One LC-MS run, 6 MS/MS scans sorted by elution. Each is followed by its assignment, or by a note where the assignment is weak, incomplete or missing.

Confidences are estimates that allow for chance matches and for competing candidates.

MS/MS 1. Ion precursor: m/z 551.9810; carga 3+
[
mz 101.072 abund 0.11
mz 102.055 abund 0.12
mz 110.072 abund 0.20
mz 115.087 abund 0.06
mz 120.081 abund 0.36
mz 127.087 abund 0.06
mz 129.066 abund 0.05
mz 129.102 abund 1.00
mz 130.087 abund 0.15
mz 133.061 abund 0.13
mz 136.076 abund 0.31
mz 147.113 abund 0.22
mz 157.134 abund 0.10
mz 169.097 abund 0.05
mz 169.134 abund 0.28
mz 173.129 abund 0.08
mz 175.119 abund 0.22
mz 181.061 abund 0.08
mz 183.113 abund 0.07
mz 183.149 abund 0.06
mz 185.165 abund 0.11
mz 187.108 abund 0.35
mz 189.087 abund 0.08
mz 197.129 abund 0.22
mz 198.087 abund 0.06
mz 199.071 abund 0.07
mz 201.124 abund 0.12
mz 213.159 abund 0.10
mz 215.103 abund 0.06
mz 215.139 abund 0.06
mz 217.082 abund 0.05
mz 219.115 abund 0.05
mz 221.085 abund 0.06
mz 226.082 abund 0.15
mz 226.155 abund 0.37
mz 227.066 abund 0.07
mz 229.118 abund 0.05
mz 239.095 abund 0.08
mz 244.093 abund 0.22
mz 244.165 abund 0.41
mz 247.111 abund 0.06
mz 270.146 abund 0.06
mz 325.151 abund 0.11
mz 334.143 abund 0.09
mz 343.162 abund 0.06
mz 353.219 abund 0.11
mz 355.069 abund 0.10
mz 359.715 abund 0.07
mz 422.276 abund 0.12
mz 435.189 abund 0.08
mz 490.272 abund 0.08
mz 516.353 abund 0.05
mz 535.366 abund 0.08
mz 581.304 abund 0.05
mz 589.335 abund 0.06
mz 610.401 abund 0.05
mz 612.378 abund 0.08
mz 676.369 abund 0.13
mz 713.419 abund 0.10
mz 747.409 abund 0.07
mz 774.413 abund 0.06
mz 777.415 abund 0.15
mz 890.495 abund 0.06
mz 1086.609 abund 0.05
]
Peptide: QDVPKPVLTSVM[+15.9949]VPK (prob. 99%)
Matched peaks:
[
mz 101.072 abund 0.11 [a(1)]
mz 102.055 abund 0.12 [n/a]
mz 110.072 abund 0.20 [n/a]
mz 115.087 abund 0.06 [n/a]
mz 120.081 abund 0.36 [n/a]
mz 127.087 abund 0.06 [n/a]
mz 129.066 abund 0.05 [n/a]
mz 129.102 abund 1.00 [y(1)-H2O]
mz 130.087 abund 0.15 [y(1)-NH3]
mz 133.061 abund 0.13 [n/a]
mz 136.076 abund 0.31 [n/a]
mz 147.113 abund 0.22 [y(1)]
mz 157.134 abund 0.10 [n/a]
mz 169.097 abund 0.05 [n/a]
mz 169.134 abund 0.28 [n/a]
mz 173.129 abund 0.08 [n/a]
mz 175.119 abund 0.22 [n/a]
mz 181.061 abund 0.08 [n/a]
mz 183.113 abund 0.07 [n/a]
mz 183.149 abund 0.06 [n/a]
mz 185.165 abund 0.11 [n/a]
mz 187.108 abund 0.35 [n/a]
mz 189.087 abund 0.08 [n/a]
mz 197.129 abund 0.22 [n/a]
mz 198.087 abund 0.06 [n/a]
mz 199.071 abund 0.07 [n/a]
mz 201.124 abund 0.12 [n/a]
mz 213.159 abund 0.10 [n/a]
mz 215.103 abund 0.06 [n/a]
mz 215.139 abund 0.06 [n/a]
mz 217.082 abund 0.05 [n/a]
mz 219.115 abund 0.05 [n/a]
mz 221.085 abund 0.06 [n/a]
mz 226.082 abund 0.15 [b(2)-H2O]
mz 226.155 abund 0.37 [y(2)-H2O]
mz 227.066 abund 0.07 [b(2)-NH3]
mz 229.118 abund 0.05 [n/a]
mz 239.095 abund 0.08 [n/a]
mz 244.093 abund 0.22 [b(2)]
mz 244.165 abund 0.41 [y(2)]
mz 247.111 abund 0.06 [n/a]
mz 270.146 abund 0.06 [n/a]
mz 325.151 abund 0.11 [b(3)-H2O]
mz 334.143 abund 0.09 [int(SVM[+15.9949])]
mz 343.162 abund 0.06 [b(3)]
mz 353.219 abund 0.11 [n/a]
mz 355.069 abund 0.10 [n/a]
mz 359.715 abund 0.07 [n/a]
mz 422.276 abund 0.12 [int(VPKP)]
mz 435.189 abund 0.08 [int(TSVM[+15.9949])]
mz 490.272 abund 0.08 [y(4)]
mz 516.353 abund 0.05 [n/a]
mz 535.366 abund 0.08 [n/a]
mz 581.304 abund 0.05 [n/a]
mz 589.335 abund 0.06 [y(5)]
mz 610.401 abund 0.05 [n/a]
mz 612.378 abund 0.08 [n/a]
mz 676.369 abund 0.13 [y(6)]
mz 713.419 abund 0.10 [y(7)-CH4SO]
mz 747.409 abund 0.07 [b(7)-NH3]
mz 774.413 abund 0.06 [n/a]
mz 777.415 abund 0.15 [y(7)]
mz 890.495 abund 0.06 [y(8)]
mz 1086.609 abund 0.05 [y(10)]
]

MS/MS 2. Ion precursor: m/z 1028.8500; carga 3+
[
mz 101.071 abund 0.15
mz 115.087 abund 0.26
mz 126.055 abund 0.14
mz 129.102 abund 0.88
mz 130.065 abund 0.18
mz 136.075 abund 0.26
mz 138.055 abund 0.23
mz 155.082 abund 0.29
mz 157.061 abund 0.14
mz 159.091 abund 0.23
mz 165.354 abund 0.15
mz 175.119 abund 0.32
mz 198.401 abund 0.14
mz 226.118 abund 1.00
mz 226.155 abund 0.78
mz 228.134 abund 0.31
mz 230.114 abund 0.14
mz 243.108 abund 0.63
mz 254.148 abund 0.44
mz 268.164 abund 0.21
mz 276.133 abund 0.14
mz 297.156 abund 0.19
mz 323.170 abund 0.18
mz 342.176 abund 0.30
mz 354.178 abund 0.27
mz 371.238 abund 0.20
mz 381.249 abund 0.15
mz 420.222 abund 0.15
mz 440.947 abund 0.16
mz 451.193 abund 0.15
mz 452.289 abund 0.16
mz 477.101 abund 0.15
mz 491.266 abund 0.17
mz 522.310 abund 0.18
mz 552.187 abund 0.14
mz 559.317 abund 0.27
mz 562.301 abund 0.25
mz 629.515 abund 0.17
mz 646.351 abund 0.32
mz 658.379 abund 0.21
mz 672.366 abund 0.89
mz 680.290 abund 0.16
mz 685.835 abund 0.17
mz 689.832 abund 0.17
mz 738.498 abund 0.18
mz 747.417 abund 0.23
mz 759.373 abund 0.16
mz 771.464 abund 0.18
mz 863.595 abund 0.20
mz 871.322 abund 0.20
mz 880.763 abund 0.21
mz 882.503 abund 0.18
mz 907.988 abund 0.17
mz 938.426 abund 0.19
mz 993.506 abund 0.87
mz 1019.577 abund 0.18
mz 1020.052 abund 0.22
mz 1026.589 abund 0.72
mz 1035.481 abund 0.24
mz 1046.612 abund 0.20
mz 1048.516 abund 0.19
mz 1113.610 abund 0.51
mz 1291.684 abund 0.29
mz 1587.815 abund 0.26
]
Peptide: NQVSSQTPQQPPTSTFQNSPSALVSTPVR selected as M+1 (prob. 70%) or NQVSSQ[+0.9840]TPQQPPTSTFQNSPSALVSTPVR (prob. 5%) or NQVSSQTPQ[+0.9840]QPPTSTFQNSPSALVSTPVR (prob. 5%) or NQVSSQTPQQ[+0.9840]PPTSTFQNSPSALVSTPVR (prob. 5%)
Matched peaks (best match):
[
mz 101.071 abund 0.15 [imm. Q]
mz 115.087 abund 0.26 [n/a]
mz 126.055 abund 0.14 [n/a]
mz 129.102 abund 0.88 [n/a]
mz 130.065 abund 0.18 [n/a]
mz 136.075 abund 0.26 [n/a]
mz 138.055 abund 0.23 [n/a]
mz 155.082 abund 0.29 [n/a]
mz 157.061 abund 0.14 [n/a]
mz 159.091 abund 0.23 [n/a]
mz 165.354 abund 0.15 [n/a]
mz 175.119 abund 0.32 [y(1)]
mz 198.401 abund 0.14 [n/a]
mz 226.118 abund 1.00 [n/a]
mz 226.155 abund 0.78 [n/a]
mz 228.134 abund 0.31 [y(4)-NH3++]
mz 230.114 abund 0.14 [n/a]
mz 243.108 abund 0.63 [b(2)]
mz 254.148 abund 0.44 [n/a]
mz 268.164 abund 0.21 [n/a]
mz 276.133 abund 0.14 [n/a]
mz 297.156 abund 0.19 [n/a]
mz 323.170 abund 0.18 [int(QPP)]
mz 342.176 abund 0.30 [b(3)]
mz 354.178 abund 0.27 [int(PQQ)]
mz 371.238 abund 0.20 [y(3)]
mz 381.249 abund 0.15 [n/a]
mz 420.222 abund 0.15 [n/a]
mz 440.947 abund 0.16 [n/a]
mz 451.193 abund 0.15 [n/a]
mz 452.289 abund 0.16 [n/a]
mz 477.101 abund 0.15 [n/a]
mz 491.266 abund 0.17 [n/a]
mz 522.310 abund 0.18 [n/a]
mz 552.187 abund 0.14 [n/a]
mz 559.317 abund 0.27 [y(5)]
mz 562.301 abund 0.25 [n/a]
mz 629.515 abund 0.17 [n/a]
mz 646.351 abund 0.32 [n/a]
mz 658.379 abund 0.21 [y(6)]
mz 672.366 abund 0.89 [n/a]
mz 680.290 abund 0.16 [n/a]
mz 685.835 abund 0.17 [n/a]
mz 689.832 abund 0.17 [n/a]
mz 738.498 abund 0.18 [n/a]
mz 747.417 abund 0.23 [n/a]
mz 759.373 abund 0.16 [n/a]
mz 771.464 abund 0.18 [y(7)]
mz 863.595 abund 0.20 [n/a]
mz 871.322 abund 0.20 [n/a]
mz 880.763 abund 0.21 [n/a]
mz 882.503 abund 0.18 [n/a]
mz 907.988 abund 0.17 [n/a]
mz 938.426 abund 0.19 [n/a]
mz 993.506 abund 0.87 [y(19)++]
mz 1019.577 abund 0.18 [n/a]
mz 1020.052 abund 0.22 [n/a]
mz 1026.589 abund 0.72 [y(10)]
mz 1035.481 abund 0.24 [n/a]
mz 1046.612 abund 0.20 [n/a]
mz 1048.516 abund 0.19 [n/a]
mz 1113.610 abund 0.51 [y(11)]
mz 1291.684 abund 0.29 [n/a]
mz 1587.815 abund 0.26 [n/a]
]

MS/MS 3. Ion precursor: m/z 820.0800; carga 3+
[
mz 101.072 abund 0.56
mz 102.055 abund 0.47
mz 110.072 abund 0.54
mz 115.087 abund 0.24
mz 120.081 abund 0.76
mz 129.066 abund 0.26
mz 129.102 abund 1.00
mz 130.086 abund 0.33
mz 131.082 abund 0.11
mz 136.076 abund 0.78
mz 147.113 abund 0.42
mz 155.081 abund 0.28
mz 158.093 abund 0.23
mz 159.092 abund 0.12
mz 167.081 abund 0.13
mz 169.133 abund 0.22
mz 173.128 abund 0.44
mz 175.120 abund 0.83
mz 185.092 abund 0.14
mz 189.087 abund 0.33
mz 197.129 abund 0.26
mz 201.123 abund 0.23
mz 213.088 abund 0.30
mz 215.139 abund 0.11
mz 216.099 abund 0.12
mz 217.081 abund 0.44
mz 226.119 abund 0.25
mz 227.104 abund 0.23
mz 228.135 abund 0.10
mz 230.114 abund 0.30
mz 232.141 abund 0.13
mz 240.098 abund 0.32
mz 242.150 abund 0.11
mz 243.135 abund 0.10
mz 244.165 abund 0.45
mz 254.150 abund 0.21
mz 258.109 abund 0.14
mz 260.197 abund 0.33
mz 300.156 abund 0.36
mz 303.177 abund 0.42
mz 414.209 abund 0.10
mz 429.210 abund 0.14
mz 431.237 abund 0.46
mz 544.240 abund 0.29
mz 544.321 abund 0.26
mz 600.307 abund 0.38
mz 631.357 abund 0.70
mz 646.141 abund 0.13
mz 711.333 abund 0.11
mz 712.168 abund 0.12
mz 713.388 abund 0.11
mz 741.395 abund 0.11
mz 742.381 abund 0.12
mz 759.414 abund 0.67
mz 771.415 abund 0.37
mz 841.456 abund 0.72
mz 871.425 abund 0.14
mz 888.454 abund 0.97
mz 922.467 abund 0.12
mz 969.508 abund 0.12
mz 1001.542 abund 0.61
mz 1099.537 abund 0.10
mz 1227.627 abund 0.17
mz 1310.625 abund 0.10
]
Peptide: SELNRLQQEETQLEQSIQAGR selected as M+1 (prob. 55%) or SELNRLQQEETQ[+0.9840]LEQSIQAGR (prob. 25%) or SELNRLQQ[+0.9840]EETQLEQSIQAGR (prob. 5%)
Matched peaks (best match):
[
mz 101.072 abund 0.56 [imm. Q]
mz 102.055 abund 0.47 [imm. E]
mz 110.072 abund 0.54 [n/a]
mz 115.087 abund 0.24 [n/a]
mz 120.081 abund 0.76 [n/a]
mz 129.066 abund 0.26 [n/a]
mz 129.102 abund 1.00 [n/a]
mz 130.086 abund 0.33 [n/a]
mz 131.082 abund 0.11 [n/a]
mz 136.076 abund 0.78 [n/a]
mz 147.113 abund 0.42 [n/a]
mz 155.081 abund 0.28 [n/a]
mz 158.093 abund 0.23 [y(1)-NH3]
mz 159.092 abund 0.12 [n/a]
mz 167.081 abund 0.13 [n/a]
mz 169.133 abund 0.22 [n/a]
mz 173.128 abund 0.44 [n/a]
mz 175.120 abund 0.83 [y(1)]
mz 185.092 abund 0.14 [n/a]
mz 189.087 abund 0.33 [a(2)]
mz 197.129 abund 0.26 [n/a]
mz 201.123 abund 0.23 [n/a]
mz 213.088 abund 0.30 [n/a]
mz 215.139 abund 0.11 [n/a]
mz 216.099 abund 0.12 [n/a]
mz 217.081 abund 0.44 [b(2)]
mz 226.119 abund 0.25 [n/a]
mz 227.104 abund 0.23 [n/a]
mz 228.135 abund 0.10 [n/a]
mz 230.114 abund 0.30 [n/a]
mz 232.141 abund 0.13 [y(2)]
mz 240.098 abund 0.32 [n/a]
mz 242.150 abund 0.11 [n/a]
mz 243.135 abund 0.10 [n/a]
mz 244.165 abund 0.45 [n/a]
mz 254.150 abund 0.21 [n/a]
mz 258.109 abund 0.14 [n/a]
mz 260.197 abund 0.33 [n/a]
mz 300.156 abund 0.36 [n/a]
mz 303.177 abund 0.42 [y(3)]
mz 414.209 abund 0.10 [y(4)-NH3]
mz 429.210 abund 0.14 [n/a]
mz 431.237 abund 0.46 [y(4)]
mz 544.240 abund 0.29 [n/a]
mz 544.321 abund 0.26 [y(5)]
mz 600.307 abund 0.38 [b(5)]
mz 631.357 abund 0.70 [y(6)]
mz 646.141 abund 0.13 [n/a]
mz 711.333 abund 0.11 [n/a]
mz 712.168 abund 0.12 [n/a]
mz 713.388 abund 0.11 [b(6)]
mz 741.395 abund 0.11 [y(7)-H2O]
mz 742.381 abund 0.12 [y(7)-NH3]
mz 759.414 abund 0.67 [y(7)]
mz 771.415 abund 0.37 [n/a]
mz 841.456 abund 0.72 [b(7)]
mz 871.425 abund 0.14 [y(8)-NH3]
mz 888.454 abund 0.97 [y(8)]
mz 922.467 abund 0.12 [n/a]
mz 969.508 abund 0.12 [b(8)]
mz 1001.542 abund 0.61 [y(9)]
mz 1099.537 abund 0.10 [n/a]
mz 1227.627 abund 0.17 [n/a]
mz 1310.625 abund 0.10 [b(11)-H2O]
]

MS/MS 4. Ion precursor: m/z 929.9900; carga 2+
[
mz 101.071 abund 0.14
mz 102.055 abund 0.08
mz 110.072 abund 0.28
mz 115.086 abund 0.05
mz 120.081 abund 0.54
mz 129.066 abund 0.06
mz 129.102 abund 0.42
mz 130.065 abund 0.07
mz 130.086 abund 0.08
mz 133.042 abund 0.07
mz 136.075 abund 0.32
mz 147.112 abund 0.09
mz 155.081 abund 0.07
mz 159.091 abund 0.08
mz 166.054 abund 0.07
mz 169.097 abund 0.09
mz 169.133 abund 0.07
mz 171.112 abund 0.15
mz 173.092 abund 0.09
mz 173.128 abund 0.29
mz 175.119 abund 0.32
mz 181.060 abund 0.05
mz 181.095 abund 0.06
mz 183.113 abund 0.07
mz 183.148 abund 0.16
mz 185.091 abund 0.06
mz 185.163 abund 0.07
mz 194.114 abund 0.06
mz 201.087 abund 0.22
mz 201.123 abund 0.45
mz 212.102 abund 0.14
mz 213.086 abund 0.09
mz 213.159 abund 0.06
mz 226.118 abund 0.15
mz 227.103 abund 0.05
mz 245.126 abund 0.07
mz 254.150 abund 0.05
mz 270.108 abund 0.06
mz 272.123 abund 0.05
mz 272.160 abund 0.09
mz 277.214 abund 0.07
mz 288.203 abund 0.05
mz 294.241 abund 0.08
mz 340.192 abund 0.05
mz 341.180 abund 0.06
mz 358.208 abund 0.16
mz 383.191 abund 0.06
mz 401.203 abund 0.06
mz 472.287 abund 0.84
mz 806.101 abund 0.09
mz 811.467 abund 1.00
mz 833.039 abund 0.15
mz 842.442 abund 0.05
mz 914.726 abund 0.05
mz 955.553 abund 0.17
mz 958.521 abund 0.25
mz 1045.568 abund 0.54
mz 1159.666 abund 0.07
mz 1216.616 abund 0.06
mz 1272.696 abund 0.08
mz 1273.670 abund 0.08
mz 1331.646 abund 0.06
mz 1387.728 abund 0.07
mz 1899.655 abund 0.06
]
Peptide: SLAEANNLSFPLEPLSR selected as M+1 (prob. 75%) or SLAEAN[+0.9840]NLSFPLEPLSR (prob. 10%)
Matched peaks (best match):
[
mz 101.071 abund 0.14 [n/a]
mz 102.055 abund 0.08 [imm. E]
mz 110.072 abund 0.28 [n/a]
mz 115.086 abund 0.05 [n/a]
mz 120.081 abund 0.54 [imm. F]
mz 129.066 abund 0.06 [n/a]
mz 129.102 abund 0.42 [n/a]
mz 130.065 abund 0.07 [n/a]
mz 130.086 abund 0.08 [n/a]
mz 133.042 abund 0.07 [n/a]
mz 136.075 abund 0.32 [n/a]
mz 147.112 abund 0.09 [n/a]
mz 155.081 abund 0.07 [n/a]
mz 159.091 abund 0.08 [n/a]
mz 166.054 abund 0.07 [n/a]
mz 169.097 abund 0.09 [n/a]
mz 169.133 abund 0.07 [n/a]
mz 171.112 abund 0.15 [n/a]
mz 173.092 abund 0.09 [int(AE-CO)]
mz 173.128 abund 0.29 [a(2)]
mz 175.119 abund 0.32 [y(1)]
mz 181.060 abund 0.05 [n/a]
mz 181.095 abund 0.06 [n/a]
mz 183.113 abund 0.07 [b(2)-H2O]
mz 183.148 abund 0.16 [n/a]
mz 185.091 abund 0.06 [n/a]
mz 185.163 abund 0.07 [n/a]
mz 194.114 abund 0.06 [n/a]
mz 201.087 abund 0.22 [int(AE)]
mz 201.123 abund 0.45 [b(2)]
mz 212.102 abund 0.14 [n/a]
mz 213.086 abund 0.09 [n/a]
mz 213.159 abund 0.06 [n/a]
mz 226.118 abund 0.15 [n/a]
mz 227.103 abund 0.05 [int(EP)]
mz 245.126 abund 0.07 [y(2)-NH3]
mz 254.150 abund 0.05 [b(3)-H2O]
mz 270.108 abund 0.06 [n/a]
mz 272.123 abund 0.05 [int(AEA)]
mz 272.160 abund 0.09 [b(3)]
mz 277.214 abund 0.07 [n/a]
mz 288.203 abund 0.05 [n/a]
mz 294.241 abund 0.08 [n/a]
mz 340.192 abund 0.05 [n/a]
mz 341.180 abund 0.06 [n/a]
mz 358.208 abund 0.16 [y(3)-NH3]
mz 383.191 abund 0.06 [b(4)-H2O]
mz 401.203 abund 0.06 [b(4)]
mz 472.287 abund 0.84 [y(4)]
mz 806.101 abund 0.09 [n/a]
mz 811.467 abund 1.00 [y(7)]
mz 833.039 abund 0.15 [n/a]
mz 842.442 abund 0.05 [n/a]
mz 914.726 abund 0.05 [n/a]
mz 955.553 abund 0.17 [n/a]
mz 958.521 abund 0.25 [n/a]
mz 1045.568 abund 0.54 [y(9)]
mz 1159.666 abund 0.07 [n/a]
mz 1216.616 abund 0.06 [n/a]
mz 1272.696 abund 0.08 [y(11)]
mz 1273.670 abund 0.08 [n/a]
mz 1331.646 abund 0.06 [n/a]
mz 1387.728 abund 0.07 [n/a]
mz 1899.655 abund 0.06 [n/a]
]

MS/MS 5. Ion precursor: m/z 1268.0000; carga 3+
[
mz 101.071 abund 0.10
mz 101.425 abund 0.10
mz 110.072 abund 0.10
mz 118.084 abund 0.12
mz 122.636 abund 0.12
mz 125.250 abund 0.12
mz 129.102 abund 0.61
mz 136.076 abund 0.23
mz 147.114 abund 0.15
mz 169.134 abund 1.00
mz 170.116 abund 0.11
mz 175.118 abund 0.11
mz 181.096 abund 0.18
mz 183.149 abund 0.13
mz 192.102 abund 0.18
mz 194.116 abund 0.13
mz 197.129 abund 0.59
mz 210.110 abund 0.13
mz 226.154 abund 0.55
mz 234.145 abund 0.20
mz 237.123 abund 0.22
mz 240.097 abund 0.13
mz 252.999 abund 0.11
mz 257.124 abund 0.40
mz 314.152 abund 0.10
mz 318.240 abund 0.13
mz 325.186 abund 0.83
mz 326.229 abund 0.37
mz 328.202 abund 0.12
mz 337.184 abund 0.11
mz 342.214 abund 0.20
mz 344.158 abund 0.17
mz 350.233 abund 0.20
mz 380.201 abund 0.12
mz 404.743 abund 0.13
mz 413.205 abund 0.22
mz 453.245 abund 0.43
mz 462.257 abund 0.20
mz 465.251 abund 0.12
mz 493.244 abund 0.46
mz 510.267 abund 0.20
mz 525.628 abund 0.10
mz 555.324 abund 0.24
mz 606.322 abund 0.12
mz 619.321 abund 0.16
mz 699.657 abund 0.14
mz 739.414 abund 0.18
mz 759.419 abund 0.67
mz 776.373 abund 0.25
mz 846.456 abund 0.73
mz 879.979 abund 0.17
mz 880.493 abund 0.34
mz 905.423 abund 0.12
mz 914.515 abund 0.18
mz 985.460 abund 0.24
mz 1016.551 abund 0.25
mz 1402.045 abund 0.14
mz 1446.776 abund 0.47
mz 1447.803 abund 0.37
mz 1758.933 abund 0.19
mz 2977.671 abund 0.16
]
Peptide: YTPVQQGPVGVNVTYGGDPIPKSPFSVAVSPSLDLSK selected as M+1 (prob. 60%)
Matched peaks:
[
mz 101.071 abund 0.10 [imm. Q]
mz 101.425 abund 0.10 [n/a]
mz 110.072 abund 0.10 [n/a]
mz 118.084 abund 0.12 [n/a]
mz 122.636 abund 0.12 [n/a]
mz 125.250 abund 0.12 [n/a]
mz 129.102 abund 0.61 [y(1)-H2O]
mz 136.076 abund 0.23 [imm. Y]
mz 147.114 abund 0.15 [y(1)]
mz 169.134 abund 1.00 [n/a]
mz 170.116 abund 0.11 [n/a]
mz 175.118 abund 0.11 [n/a]
mz 181.096 abund 0.18 [n/a]
mz 183.149 abund 0.13 [n/a]
mz 192.102 abund 0.18 [n/a]
mz 194.116 abund 0.13 [n/a]
mz 197.129 abund 0.59 [n/a]
mz 210.110 abund 0.13 [n/a]
mz 226.154 abund 0.55 [n/a]
mz 234.145 abund 0.20 [y(2)]
mz 237.123 abund 0.22 [a(2)]
mz 240.097 abund 0.13 [n/a]
mz 252.999 abund 0.11 [n/a]
mz 257.124 abund 0.40 [n/a]
mz 314.152 abund 0.10 [n/a]
mz 318.240 abund 0.13 [n/a]
mz 325.186 abund 0.83 [int(PVQ)]
mz 326.229 abund 0.37 [n/a]
mz 328.202 abund 0.12 [n/a]
mz 337.184 abund 0.11 [n/a]
mz 342.214 abund 0.20 [n/a]
mz 344.158 abund 0.17 [b(3)-H2O]
mz 350.233 abund 0.20 [n/a]
mz 380.201 abund 0.12 [n/a]
mz 404.743 abund 0.13 [n/a]
mz 413.205 abund 0.22 [n/a]
mz 453.245 abund 0.43 [int(PVQQ)]
mz 462.257 abund 0.20 [y(4)]
mz 465.251 abund 0.12 [n/a]
mz 493.244 abund 0.46 [n/a]
mz 510.267 abund 0.20 [int(PVQQG)]
mz 525.628 abund 0.10 [n/a]
mz 555.324 abund 0.24 [n/a]
mz 606.322 abund 0.12 [n/a]
mz 619.321 abund 0.16 [n/a]
mz 699.657 abund 0.14 [n/a]
mz 739.414 abund 0.18 [n/a]
mz 759.419 abund 0.67 [y(7)]
mz 776.373 abund 0.25 [n/a]
mz 846.456 abund 0.73 [y(8)]
mz 879.979 abund 0.17 [y(17)++]
mz 880.493 abund 0.34 [n/a]
mz 905.423 abund 0.12 [n/a]
mz 914.515 abund 0.18 [n/a]
mz 985.460 abund 0.24 [n/a]
mz 1016.551 abund 0.25 [y(10)]
mz 1402.045 abund 0.14 [n/a]
mz 1446.776 abund 0.47 [y(14)]
mz 1447.803 abund 0.37 [n/a]
mz 1758.933 abund 0.19 [y(17)]
mz 2977.671 abund 0.16 [n/a]
]

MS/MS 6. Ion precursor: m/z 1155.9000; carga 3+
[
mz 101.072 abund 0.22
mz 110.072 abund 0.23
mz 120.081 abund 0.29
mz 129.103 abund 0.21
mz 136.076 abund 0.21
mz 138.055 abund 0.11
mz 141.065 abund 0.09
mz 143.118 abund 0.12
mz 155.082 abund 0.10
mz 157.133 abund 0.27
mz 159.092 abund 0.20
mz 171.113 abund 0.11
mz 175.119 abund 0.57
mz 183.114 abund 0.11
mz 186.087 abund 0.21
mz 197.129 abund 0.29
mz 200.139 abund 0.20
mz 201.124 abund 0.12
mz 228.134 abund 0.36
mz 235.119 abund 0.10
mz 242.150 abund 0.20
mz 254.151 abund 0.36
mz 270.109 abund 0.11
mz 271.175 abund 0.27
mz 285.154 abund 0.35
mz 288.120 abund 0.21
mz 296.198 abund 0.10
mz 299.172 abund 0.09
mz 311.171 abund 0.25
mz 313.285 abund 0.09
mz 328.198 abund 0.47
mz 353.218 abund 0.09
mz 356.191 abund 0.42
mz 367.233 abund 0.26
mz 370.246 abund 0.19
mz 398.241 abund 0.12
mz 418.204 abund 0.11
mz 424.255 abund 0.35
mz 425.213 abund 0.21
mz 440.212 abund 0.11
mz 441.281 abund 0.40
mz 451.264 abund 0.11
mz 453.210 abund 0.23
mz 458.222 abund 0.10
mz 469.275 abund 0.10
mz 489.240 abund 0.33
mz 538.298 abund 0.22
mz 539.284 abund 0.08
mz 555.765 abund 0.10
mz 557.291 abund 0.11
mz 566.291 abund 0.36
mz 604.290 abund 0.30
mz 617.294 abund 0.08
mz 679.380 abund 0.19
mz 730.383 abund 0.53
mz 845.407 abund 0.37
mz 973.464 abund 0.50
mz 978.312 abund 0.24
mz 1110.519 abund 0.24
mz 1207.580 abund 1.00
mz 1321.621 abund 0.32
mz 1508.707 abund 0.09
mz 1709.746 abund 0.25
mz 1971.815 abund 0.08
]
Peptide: AGGLGLNLQAADTVVIFDSDWNPHQDLQAQDR selected as M+1 (prob. 85%)
Matched peaks:
[
mz 101.072 abund 0.22 [a(2)]
mz 110.072 abund 0.23 [imm. H]
mz 120.081 abund 0.29 [imm. F]
mz 129.103 abund 0.21 [n/a]
mz 136.076 abund 0.21 [n/a]
mz 138.055 abund 0.11 [n/a]
mz 141.065 abund 0.09 [n/a]
mz 143.118 abund 0.12 [int(GL-CO)]
mz 155.082 abund 0.10 [n/a]
mz 157.133 abund 0.27 [n/a]
mz 159.092 abund 0.20 [imm. W]
mz 171.113 abund 0.11 [int(GL)]
mz 175.119 abund 0.57 [y(1)]
mz 183.114 abund 0.11 [int(TV-H2O)]
mz 186.087 abund 0.21 [b(3)]
mz 197.129 abund 0.29 [n/a]
mz 200.139 abund 0.20 [int(LN-CO)]
mz 201.124 abund 0.12 [int(TV)]
mz 228.134 abund 0.36 [int(LN)]
mz 235.119 abund 0.10 [int(PH)]
mz 242.150 abund 0.20 [int(LQ)]
mz 254.151 abund 0.36 [n/a]
mz 270.109 abund 0.11 [int(ADT-H2O)]
mz 271.175 abund 0.27 [a(4)]
mz 285.154 abund 0.35 [int(GLN)]
mz 288.120 abund 0.21 [int(ADT)]
mz 296.198 abund 0.10 [n/a]
mz 299.172 abund 0.09 [b(4)]
mz 311.171 abund 0.25 [n/a]
mz 313.285 abund 0.09 [n/a]
mz 328.198 abund 0.47 [a(5)]
mz 353.218 abund 0.09 [n/a]
mz 356.191 abund 0.42 [b(5)]
mz 367.233 abund 0.26 [n/a]
mz 370.246 abund 0.19 [n/a]
mz 398.241 abund 0.12 [int(LGLN)]
mz 418.204 abund 0.11 [y(3)]
mz 424.255 abund 0.35 [n/a]
mz 425.213 abund 0.21 [n/a]
mz 440.212 abund 0.11 [n/a]
mz 441.281 abund 0.40 [a(6)]
mz 451.264 abund 0.11 [b(6)-H2O]
mz 453.210 abund 0.23 [n/a]
mz 458.222 abund 0.10 [n/a]
mz 469.275 abund 0.10 [b(6)]
mz 489.240 abund 0.33 [y(4)]
mz 538.298 abund 0.22 [n/a]
mz 539.284 abund 0.08 [n/a]
mz 555.765 abund 0.10 [y(9)++]
mz 557.291 abund 0.11 [n/a]
mz 566.291 abund 0.36 [b(7)-NH3]
mz 604.290 abund 0.30 [y(10)++]
mz 617.294 abund 0.08 [y(5)]
mz 679.380 abund 0.19 [b(8)-NH3]
mz 730.383 abund 0.53 [y(6)]
mz 845.407 abund 0.37 [y(7)]
mz 973.464 abund 0.50 [y(8)]
mz 978.312 abund 0.24 [n/a]
mz 1110.519 abund 0.24 [y(9)]
mz 1207.580 abund 1.00 [y(10)]
mz 1321.621 abund 0.32 [y(11)]
mz 1508.707 abund 0.09 [n/a]
mz 1709.746 abund 0.25 [y(14)]
mz 1971.815 abund 0.08 [n/a]
]

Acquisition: Origin (species): Homo sapiens. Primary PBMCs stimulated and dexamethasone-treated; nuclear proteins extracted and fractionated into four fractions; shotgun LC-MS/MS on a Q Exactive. Conditions of this sample: material: peripheral blood mononuclear cells; treatment: inflammatory stimulation plus dexamethasone; extract: nuclear proteins; method: Q Exactive LC-MS/MS. Digested with trypsin. Fragmentation technique: HCD.